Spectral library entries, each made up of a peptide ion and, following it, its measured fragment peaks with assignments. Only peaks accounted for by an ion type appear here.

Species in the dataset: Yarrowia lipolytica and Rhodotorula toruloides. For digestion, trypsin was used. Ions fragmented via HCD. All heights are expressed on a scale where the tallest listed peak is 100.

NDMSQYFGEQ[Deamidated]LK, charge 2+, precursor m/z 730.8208
120.080 , 44 <imm F> | 129.101 , 36 <y1-H2O> | 130.085 , 24 <y1-NH3> | 136.075 , 23 <imm Y> | 147.112 , 40 <y1> | 202.082 , 18 <a2> | 230.076 , 59 <b2> | 260.197 , 17 <y2> | 361.114 , 29 <b3> | 575.304 , 34 <y5> |
722.368 , 53 <y6> | 885.434 , 58 <y7> | 1013.498 , 30 <y8> | 1100.525 , 100 <y9> | 1231.564 , 43 <y10>
Posterior probability: 95%

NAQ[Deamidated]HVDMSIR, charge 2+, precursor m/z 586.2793
110.071 , 69 <imm H> | 158.092 , 26 <a2> | 175.118 , 24 <y1> | 186.087 , 31 <b2> | 237.134 , 6 <internal HV> | 267.109 , 7 <internal Q[Deamidated]H> | 298.104 , 7 <b3-NH3> | 315.129 , 26 <b3> | 338.144 , 6 <internal AQ[Deamidated]H> | 375.234 , 9 <y3> |
429.218 , 100 <y7(2+)> | 435.161 , 11 <b4-NH3> | 452.189 , 29 <b4> | 484.733 , 27 <y8-H2O(2+)> | 493.739 , 38 <y8(2+)> | 506.275 , 42 <y4> | 529.257 , 39 <y9(2+)> | 551.257 , 18 <b5> | 577.275 , 22 <precursor-H2O(2+)> | 577.766 , 95 <precursor-NH3(2+)> |
621.301 , 80 <y5> | 666.285 , 12 <b6> | 720.369 , 89 <y6> | 857.427 , 95 <y7> | 986.467 , 43 <y8>
Posterior probability: 99%

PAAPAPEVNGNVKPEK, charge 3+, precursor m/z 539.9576
129.101 , 9 <y1-H2O> | 130.085 , 3 <y1-NH3> | 141.101 , 32 <a2> | 147.112 , 7 <y1> | 169.096 , 63 <b2> | 199.107 , 4 <internal PE-CO> | 227.102 , 15 <internal PE> | 240.133 , 55 <b3> | 286.114 , 2 <internal NGN> | 326.170 , 4 <internal PEV> |
337.186 , 6 <b4> | 355.197 , 3 <y3-H2O> | 373.207 , 35 <y3> | 380.228 , 5 <a5> | 385.182 , 5 <internal VNGN> | 386.221 , 5 <y7(2+)> | 395.192 , 10 <internal PAPE> | 408.223 , 38 <b5> | 440.212 , 3 <internal PEVN> | 443.242 , 10 <y8(2+)> |
460.248 , 9 <y13(3+)> | 483.927 , 7 <y14(3+)> | 492.777 , 9 <y9(2+)> | 494.261 , 5 <internal PAPEV> | 501.303 , 10 <y4> | 533.954 , 3 <precursor-H2O(3+)> | 534.282 , 6 <precursor-NH3(3+)> | 596.819 , 5 <y11-H2O(2+)> | 597.312 , 12 <y11-NH3(2+)> | 600.371 , 4 <y5> |
605.825 , 100 <y11(2+)> | 634.318 , 40 <b7> | 641.344 , 16 <y12(2+)> | 680.865 , 6 <y13-H2O(2+)> | 681.358 , 8 <y13-NH3(2+)> | 689.869 , 95 <y13(2+)> | 714.413 , 5 <y6> | 716.380 , 3 <y14-H2O(2+)> | 716.877 , 4 <y14-NH3(2+)> | 725.388 , 54 <y14(2+)> |
733.387 , 8 <b8> | 760.906 , 17 <y15(2+)> | 771.435 , 21 <y7> | 868.451 , 8 <y8-NH3> | 885.478 , 38 <y8> | 967.516 , 5 <y9-NH3> | 984.546 , 15 <y9> | 1018.495 , 3 <b11> | 1113.589 , 5 <y10> | 1117.564 , 3 <b12> |
1193.621 , 2 <y11-NH3> | 1210.640 , 21 <y11> | 1281.679 , 4 <y12>
Posterior probability: 99%